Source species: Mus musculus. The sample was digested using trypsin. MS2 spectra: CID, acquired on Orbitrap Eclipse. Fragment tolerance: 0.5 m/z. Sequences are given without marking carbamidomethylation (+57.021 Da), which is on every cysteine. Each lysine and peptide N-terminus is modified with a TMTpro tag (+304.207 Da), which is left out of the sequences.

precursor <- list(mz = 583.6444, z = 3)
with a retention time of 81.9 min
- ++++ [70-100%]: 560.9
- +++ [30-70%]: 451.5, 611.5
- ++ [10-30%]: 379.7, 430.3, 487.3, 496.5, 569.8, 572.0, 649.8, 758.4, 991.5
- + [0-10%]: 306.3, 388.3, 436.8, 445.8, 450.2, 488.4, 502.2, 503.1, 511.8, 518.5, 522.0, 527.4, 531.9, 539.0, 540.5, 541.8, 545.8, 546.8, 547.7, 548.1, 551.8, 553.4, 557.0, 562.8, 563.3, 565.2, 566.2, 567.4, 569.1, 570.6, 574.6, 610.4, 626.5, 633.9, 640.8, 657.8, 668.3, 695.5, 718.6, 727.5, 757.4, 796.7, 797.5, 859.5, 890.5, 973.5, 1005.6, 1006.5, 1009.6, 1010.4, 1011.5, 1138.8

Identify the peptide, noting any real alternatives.
#1 SSFTYTFCK [99%]

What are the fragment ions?
  306.3 y2++
  379.7 y3++
  430.3 y4++
  445.8 b5++
  451.5 y1
  487.3 b6-H2O++
  496.5 b6++
  511.8 y5++
  560.9 b7-H2O++
  569.8 b7++
  611.5 y2
  649.8 b8++
  727.5 b4
  758.4 y3
  859.5 y4
  890.5 b5
  991.5 b6
  1138.8 b7